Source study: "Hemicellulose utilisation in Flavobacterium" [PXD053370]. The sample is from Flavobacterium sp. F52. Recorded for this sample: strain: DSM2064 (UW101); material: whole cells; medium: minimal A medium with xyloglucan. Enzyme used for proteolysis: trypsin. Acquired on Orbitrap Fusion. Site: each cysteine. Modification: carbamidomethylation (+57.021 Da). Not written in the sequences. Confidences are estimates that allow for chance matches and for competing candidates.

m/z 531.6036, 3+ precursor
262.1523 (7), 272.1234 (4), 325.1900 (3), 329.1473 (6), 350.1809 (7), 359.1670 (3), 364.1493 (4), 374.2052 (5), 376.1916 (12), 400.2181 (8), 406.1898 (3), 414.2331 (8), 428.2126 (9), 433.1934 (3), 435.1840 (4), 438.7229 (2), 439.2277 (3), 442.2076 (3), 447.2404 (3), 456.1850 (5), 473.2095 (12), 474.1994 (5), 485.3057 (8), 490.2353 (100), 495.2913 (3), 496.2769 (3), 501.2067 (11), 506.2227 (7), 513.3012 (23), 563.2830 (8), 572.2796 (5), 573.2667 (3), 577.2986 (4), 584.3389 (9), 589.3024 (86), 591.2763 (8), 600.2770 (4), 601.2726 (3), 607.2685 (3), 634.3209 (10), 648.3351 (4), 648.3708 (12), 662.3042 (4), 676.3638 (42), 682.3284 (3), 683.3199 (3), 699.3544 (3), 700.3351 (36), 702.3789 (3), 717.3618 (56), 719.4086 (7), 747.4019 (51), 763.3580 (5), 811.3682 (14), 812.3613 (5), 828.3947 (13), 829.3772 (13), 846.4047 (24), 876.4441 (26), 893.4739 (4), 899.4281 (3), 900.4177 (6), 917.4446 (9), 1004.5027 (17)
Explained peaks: [(262.1523, "y2"), (376.1916, "y3"), (490.2353, "y4"), (589.3024, "y5"), (717.3618, "y6"), (846.4047, "y7"), (917.4446, "y8"), (414.2331, "b4"), (513.3012, "b5"), (676.3638, "b6"), (747.4019, "b7"), (374.2052, "b7²⁺"), (876.4441, "b8"), (438.7229, "b8²⁺"), (1004.5027, "b9"), (359.1670, "y3-NH3"), (473.2095, "y4-NH3"), (572.2796, "y5-NH3"), (699.3544, "y6-H2O"), (700.3351, "y6-NH3"), (350.1809, "y6-H2O²⁺"), (828.3947, "y7-H2O"), (829.3772, "y7-NH3"), (899.4281, "y8-H2O"), (900.4177, "y8-NH3"), (495.2913, "b5-H2O"), (496.2769, "b5-NH3"), (485.3057, "a5"), (648.3708, "a6"), (719.4086, "a7"), (272.1234, "internal GDV"), (329.1473, "internal AEQ"), (364.1493, "internal YAE"), (400.2181, "internal KGDV"), (428.2126, "internal AEQV"), (435.1840, "internal GDVY")]
First choice: IKGDVYAEQVNNSR (prob. 0.99)
PTMs: none
Chemical formula: C67H109N21O24
Precursor error: -4.1 ppm
Explained intensity: 82%
Protein: Efflux transporter, RND family, MFP subunit (NU08_2589, A0A444VXL5)
Residues: 189-202
Neutral mass: 1591.789 Da
Order not fixed by the main ion series: I1-D4, S13-R14